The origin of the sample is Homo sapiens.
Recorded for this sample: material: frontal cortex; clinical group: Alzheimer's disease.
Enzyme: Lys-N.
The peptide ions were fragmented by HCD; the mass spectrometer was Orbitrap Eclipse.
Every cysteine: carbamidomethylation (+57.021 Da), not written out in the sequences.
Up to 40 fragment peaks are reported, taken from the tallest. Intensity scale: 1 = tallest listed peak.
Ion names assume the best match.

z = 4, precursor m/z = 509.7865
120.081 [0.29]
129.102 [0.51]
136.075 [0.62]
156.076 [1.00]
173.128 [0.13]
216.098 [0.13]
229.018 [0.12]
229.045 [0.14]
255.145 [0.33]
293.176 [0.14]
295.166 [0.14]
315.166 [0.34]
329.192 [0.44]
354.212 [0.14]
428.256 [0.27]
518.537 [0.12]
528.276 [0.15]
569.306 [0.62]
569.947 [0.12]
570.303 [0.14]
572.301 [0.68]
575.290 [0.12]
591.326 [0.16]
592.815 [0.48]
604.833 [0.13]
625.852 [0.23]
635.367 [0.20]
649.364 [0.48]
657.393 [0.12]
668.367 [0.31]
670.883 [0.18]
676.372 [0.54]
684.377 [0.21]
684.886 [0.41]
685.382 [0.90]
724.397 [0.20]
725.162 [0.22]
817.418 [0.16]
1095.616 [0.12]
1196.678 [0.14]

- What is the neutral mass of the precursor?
  Multiplying (m/z − 1.00728) by 4 gives a neutral mass of 2035.117 Da.

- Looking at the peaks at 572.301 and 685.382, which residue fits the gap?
  Here the gap is 113.081, a match for leucine or isoleucine (L/I) with its residue mass of 113.084.

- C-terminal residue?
  Histidine, symbol H.

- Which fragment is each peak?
    156.076 y1
  685.382 b7
  572.301 b6
  569.306 y5
  676.372 y13²⁺
  649.364 b13²⁺
  592.815 b12²⁺
  684.886 b14²⁺
  315.166 b3
  255.145 y2
  668.367 y6
  428.256 b4
  625.852 y12²⁺
  724.397 y14-NH3²⁺
  354.212 y3
  216.098 SQ internal
  657.393 a7

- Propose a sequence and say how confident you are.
  1. KADLSGITGARNLAVSQVVH: 99%